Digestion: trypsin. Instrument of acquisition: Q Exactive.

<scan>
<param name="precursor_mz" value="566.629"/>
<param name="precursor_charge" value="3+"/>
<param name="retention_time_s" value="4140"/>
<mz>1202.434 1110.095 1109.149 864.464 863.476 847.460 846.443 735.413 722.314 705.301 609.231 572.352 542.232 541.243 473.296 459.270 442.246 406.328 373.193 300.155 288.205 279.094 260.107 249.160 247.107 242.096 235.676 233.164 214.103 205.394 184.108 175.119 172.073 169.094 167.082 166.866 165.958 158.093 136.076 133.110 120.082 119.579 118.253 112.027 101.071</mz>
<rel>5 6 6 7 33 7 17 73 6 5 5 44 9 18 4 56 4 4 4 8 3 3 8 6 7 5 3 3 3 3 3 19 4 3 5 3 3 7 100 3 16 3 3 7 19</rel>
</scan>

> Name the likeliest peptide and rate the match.
QMIADYIQYLGNLR 99%

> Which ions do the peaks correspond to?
[(101.071, "a1"), (136.076, "immonium Y"), (158.093, "y1-NH3"), (172.073, "int GN"), (175.119, "y1"), (242.096, "b2-H2O"), (260.107, "b2"), (288.205, "y2"), (300.155, "int IAD"), (373.193, "b3"), (442.246, "y4-NH3"), (459.270, "y4"), (541.243, "b5-H2O"), (542.232, "b5-NH3"), (572.352, "y5"), (705.301, "b6-NH3"), (722.314, "b6"), (735.413, "y6"), (846.443, "y7-NH3"), (863.476, "y7")]

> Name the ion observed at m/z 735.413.
m/z 735.413: y6, the last 6 residues (YLGNLR), charge 1+.